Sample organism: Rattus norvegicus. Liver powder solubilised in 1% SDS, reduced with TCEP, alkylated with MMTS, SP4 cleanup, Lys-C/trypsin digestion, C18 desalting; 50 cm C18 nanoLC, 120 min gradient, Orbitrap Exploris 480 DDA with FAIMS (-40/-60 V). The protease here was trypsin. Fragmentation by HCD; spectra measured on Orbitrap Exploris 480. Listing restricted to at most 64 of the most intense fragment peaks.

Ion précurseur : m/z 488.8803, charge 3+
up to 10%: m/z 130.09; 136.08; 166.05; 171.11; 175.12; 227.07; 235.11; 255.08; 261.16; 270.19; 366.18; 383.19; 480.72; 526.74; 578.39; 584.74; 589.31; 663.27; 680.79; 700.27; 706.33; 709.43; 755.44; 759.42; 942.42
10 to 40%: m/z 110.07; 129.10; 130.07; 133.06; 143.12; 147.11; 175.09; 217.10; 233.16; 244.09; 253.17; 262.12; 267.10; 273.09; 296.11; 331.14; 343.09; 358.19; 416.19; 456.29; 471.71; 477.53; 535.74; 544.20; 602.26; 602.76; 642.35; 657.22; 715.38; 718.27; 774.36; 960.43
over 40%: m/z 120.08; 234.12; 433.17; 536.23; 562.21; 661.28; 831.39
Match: NFDQEGLVEHC[+45.9877]K, secure, 99%
Modified residues: methylthio (MMTS) blocking on C11
Chemical formula: C61H93N17O21S2
Calculated mass: 1463.6173 Da
Mass error: +1.2 ppm
Intensity explained: 65%
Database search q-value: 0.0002
Precursor neutral mass: 1463.619 Da
Order taken from the database: N1-F2, D3-Q4
Marked peaks:
- 110.07: immonium H
- 120.08: immonium F
- 129.10: y1-H2O
- 130.09: y1-NH3
- 143.12: internal GL-CO
- 147.11: y1
- 171.11: internal GL
- 234.12: a2
- 244.09: internal DQ
- 262.12: b2
- 296.11: y2
- 331.14: y5 2+
- 366.18: internal VEH
- 416.19: y7 2+
- 433.17: y3
- 471.71: y8-H2O 2+
- 480.72: y8 2+
- 535.74: y9-H2O 2+
- 536.23: y9-NH3 2+
- 544.20: y4-H2O
- 562.21: y4
- 602.26: y10 2+
- 661.28: y5
- 774.36: y6
- 831.39: y7
- 942.42: y8-H2O
- 960.43: y8